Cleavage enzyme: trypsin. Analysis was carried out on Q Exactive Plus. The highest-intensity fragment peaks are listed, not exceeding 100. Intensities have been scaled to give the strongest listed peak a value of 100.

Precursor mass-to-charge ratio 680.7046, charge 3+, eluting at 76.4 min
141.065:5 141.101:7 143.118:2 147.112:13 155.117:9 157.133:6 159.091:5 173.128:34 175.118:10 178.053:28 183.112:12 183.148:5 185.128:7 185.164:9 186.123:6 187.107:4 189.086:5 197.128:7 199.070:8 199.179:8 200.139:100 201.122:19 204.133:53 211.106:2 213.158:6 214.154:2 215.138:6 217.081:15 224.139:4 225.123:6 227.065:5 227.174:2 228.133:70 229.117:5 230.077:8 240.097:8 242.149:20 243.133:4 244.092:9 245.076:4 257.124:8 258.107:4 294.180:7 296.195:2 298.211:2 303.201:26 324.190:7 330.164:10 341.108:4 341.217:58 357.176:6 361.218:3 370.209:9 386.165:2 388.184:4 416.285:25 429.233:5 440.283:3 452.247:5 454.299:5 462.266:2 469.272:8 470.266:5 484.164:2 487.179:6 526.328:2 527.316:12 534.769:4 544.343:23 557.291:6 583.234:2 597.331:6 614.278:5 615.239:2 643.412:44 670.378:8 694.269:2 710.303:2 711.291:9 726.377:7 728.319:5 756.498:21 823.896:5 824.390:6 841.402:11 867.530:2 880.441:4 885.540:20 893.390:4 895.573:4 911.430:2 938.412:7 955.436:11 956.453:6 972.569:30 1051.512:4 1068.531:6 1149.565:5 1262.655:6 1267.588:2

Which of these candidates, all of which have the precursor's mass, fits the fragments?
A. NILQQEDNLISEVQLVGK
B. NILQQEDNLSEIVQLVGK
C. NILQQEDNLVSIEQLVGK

B, sequence NILQQEDNLSEIVQLVGK.

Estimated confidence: high
Marked peaks:
y1 147.112
internal LS-28 173.128
internal LS-18 183.112
internal IV-28 185.164
y2-18 186.123
y2-17 187.107
internal SE-28 189.086
internal SE-18 199.070
internal IL-28 199.179
a2 200.139
internal LS 201.122
y2 204.133
b2-17 211.106
internal IV 213.158
internal LQ-28 214.154
internal EI-28 215.138
internal SE 217.081
internal EI-18 225.123
internal ED-18 227.065
internal IL 227.174
b2 228.133
internal DN 230.077
internal QE-18 240.097
internal LQ 242.149
internal EI 243.133
internal ED 245.076
internal QQ 257.124
internal QE 258.107
y3 303.201
b3-17 324.190
internal LSE 330.164
b3 341.217
internal LQQ 370.209
internal QQE 386.165
y4 416.285
internal SEIV 429.233
internal VQLV 440.283
b4-17 452.247
internal IVQL 454.299
b4 469.272
internal QEDN 487.179
y5-17 527.316
y5 544.343
b5 597.331
y6 643.412
b6 726.377
y7 756.498
b7 841.402
y8-18 867.530
y8 885.540
b8-17 938.412
b8 955.436
y9 972.569
b9 1068.531